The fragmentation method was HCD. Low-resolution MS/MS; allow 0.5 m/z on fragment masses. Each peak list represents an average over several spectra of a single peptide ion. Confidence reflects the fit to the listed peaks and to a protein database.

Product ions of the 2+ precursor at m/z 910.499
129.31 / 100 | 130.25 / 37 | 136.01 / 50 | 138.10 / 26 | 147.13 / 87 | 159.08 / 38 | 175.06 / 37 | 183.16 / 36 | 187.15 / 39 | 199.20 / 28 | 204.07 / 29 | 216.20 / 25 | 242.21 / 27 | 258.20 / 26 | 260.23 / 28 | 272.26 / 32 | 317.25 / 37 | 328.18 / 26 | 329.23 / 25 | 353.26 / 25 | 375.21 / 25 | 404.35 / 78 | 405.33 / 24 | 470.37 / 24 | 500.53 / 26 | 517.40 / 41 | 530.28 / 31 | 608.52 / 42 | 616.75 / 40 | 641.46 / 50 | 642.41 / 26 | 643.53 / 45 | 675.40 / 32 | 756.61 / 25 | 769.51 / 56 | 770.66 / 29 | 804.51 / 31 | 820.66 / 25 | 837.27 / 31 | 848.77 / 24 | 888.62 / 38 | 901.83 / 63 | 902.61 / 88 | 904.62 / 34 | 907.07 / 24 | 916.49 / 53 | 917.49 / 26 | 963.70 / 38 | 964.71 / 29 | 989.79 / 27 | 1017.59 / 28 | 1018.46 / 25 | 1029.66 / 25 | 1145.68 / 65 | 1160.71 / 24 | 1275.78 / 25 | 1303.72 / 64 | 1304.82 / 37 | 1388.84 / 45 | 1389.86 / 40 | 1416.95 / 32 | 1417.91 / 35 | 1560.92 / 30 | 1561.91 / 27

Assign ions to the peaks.
| m/z | ion |
|---|---|
| 129.31 | a1+ |
| 147.13 | y1+ |
| 242.21 | y2-H2O+ |
| 258.20 | a2+ |
| 260.23 | y2+ |
| 317.25 | y3+ |
| 404.35 | y4+ |
| 405.33 | y4+ iso1 |
| 517.40 | y5+ |
| 641.46 | b5+ |
| 642.41 | b5+ iso1 |
| 675.40 | y7+ |
| 769.51 | b6+ |
| 770.66 | b6+ iso1 |
| 901.83 | parent-H2O++ |
| 904.62 | y9+ |
| 916.49 | b7+ |
| 917.49 | b7+ iso1 |
| 1017.59 | b8+ |
| 1145.68 | b9+ |
| 1275.78 | y12-NH3+ |
| 1303.72 | b11+ |
| 1304.82 | b11+ iso1 |
| 1560.92 | b14+ |
| 1561.91 | b14+ iso1 |

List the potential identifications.
REELLQFTQSAISGLK (prob. 0.99)